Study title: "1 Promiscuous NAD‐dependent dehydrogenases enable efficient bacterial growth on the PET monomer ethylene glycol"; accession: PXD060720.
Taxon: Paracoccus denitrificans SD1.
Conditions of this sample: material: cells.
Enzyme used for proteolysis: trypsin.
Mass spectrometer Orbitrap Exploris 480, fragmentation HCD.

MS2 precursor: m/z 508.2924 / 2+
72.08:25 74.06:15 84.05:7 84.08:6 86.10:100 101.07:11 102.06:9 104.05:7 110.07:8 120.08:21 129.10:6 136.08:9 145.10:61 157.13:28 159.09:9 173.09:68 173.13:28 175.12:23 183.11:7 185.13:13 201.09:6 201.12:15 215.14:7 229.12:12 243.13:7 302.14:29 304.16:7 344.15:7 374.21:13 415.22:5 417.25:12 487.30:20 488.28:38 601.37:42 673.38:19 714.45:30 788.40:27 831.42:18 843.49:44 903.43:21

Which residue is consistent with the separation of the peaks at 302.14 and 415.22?
The separation is 113.08, consistent with leucine or isoleucine (L/I) at residue mass 113.08.

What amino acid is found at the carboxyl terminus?
That is arginine (R).

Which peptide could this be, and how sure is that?
TAELLAIER [99%]

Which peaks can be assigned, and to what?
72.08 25 ?
74.06 15 a1
84.05 7 immonium E-18
84.08 6 ?
86.10 100 immonium L/I
101.07 11 ?
102.06 9 immonium E
104.05 7 ?
110.07 8 ?
120.08 21 ?
129.10 6 ?
136.08 9 ?
145.10 61 a2
157.13 28 int(LA-28)
159.09 9 ?
173.09 68 b2
173.13 28 ?
175.12 23 y1
183.11 7 ?
185.13 13 int(LA)
201.09 6 int(AE)
201.12 15 ?
215.14 7 int(EL-28)
229.12 12 ?
243.13 7 int(EL)
302.14 29 b3
304.16 7 y2
344.15 7 ?
374.21 13 ?
415.22 5 b4
417.25 12 y3
487.30 20 ?
488.28 38 y4
601.37 42 y5
673.38 19 ?
714.45 30 y6
788.40 27 ?
831.42 18 ?
843.49 44 y7
903.43 21 ?